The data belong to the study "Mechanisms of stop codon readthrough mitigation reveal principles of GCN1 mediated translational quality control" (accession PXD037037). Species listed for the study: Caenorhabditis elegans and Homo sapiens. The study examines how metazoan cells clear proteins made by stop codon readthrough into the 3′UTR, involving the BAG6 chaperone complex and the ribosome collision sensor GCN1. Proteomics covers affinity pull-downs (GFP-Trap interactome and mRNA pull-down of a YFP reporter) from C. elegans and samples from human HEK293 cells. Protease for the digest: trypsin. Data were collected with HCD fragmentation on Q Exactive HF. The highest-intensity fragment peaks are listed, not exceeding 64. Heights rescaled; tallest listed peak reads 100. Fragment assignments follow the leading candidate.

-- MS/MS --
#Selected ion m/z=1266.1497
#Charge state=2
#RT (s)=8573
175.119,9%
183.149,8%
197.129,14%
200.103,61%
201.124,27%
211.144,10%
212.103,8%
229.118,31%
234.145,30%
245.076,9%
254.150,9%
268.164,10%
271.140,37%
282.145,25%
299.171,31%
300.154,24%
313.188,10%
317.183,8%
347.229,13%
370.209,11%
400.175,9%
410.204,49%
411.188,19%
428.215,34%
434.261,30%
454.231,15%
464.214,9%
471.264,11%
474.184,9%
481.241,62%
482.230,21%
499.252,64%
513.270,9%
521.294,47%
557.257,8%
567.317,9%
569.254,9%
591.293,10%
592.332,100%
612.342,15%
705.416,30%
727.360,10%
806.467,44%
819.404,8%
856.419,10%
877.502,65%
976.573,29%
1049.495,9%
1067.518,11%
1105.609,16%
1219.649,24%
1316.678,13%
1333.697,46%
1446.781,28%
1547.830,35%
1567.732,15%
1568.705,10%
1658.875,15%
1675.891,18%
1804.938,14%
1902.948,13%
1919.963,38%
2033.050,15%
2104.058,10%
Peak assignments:
| m/z | ion |
|---|---|
| 234.15 | y2 |
| 347.23 | y3 |
| 434.26 | y4 |
| 521.29 | y5 |
| 592.33 | y6 |
| 705.42 | y7 |
| 806.47 | y8 |
| 877.50 | y9 |
| 976.57 | y10 |
| 1105.61 | y11 |
| 1219.65 | y12 |
| 1333.70 | y13 |
| 1446.78 | y14 |
| 1547.83 | y15 |
| 1675.89 | y16 |
| 1804.94 | y17 |
| 1919.96 | y18 |
| 2033.05 | y19 |
| 2104.06 | y20 |
| 229.12 | b2 |
| 300.15 | b3 |
| 428.22 | b4 |
| 499.25 | b5 |
| 612.34 | b6 |
| 727.36 | b7 |
| 1316.68 | y13-NH3 |
| 1658.88 | y16-NH3 |
| 1902.95 | y18-NH3 |
| 282.15 | b3-H2O |
| 410.20 | b4-H2O |
| 411.19 | b4-NH3 |
| 481.24 | b5-H2O |
| 482.23 | b5-NH3 |
| 201.12 | a2 |
| 200.10 | int AQ |
| 245.08 | int DE |
| 271.14 | int AQA |
| 299.17 | int VAQ |
| 313.19 | int QAI |
| 370.21 | int VAQA |
| 474.18 | int DEQT |
Peptide matches:
1. EVAQAIDEQTLNNEVATIASSLSK [0.99]
PTMs: none; Molecular formula: C106H179N29O42; Theoretical neutral mass: 2530.2762 Da; Precursor mass error: +3.4 ppm; Explained intensity: 84%; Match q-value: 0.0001; From protein: Flo11 domain-containing protein (CELE_M28.10, Q8I116); Position in protein: 38-61; Organism: Caenorhabditis elegans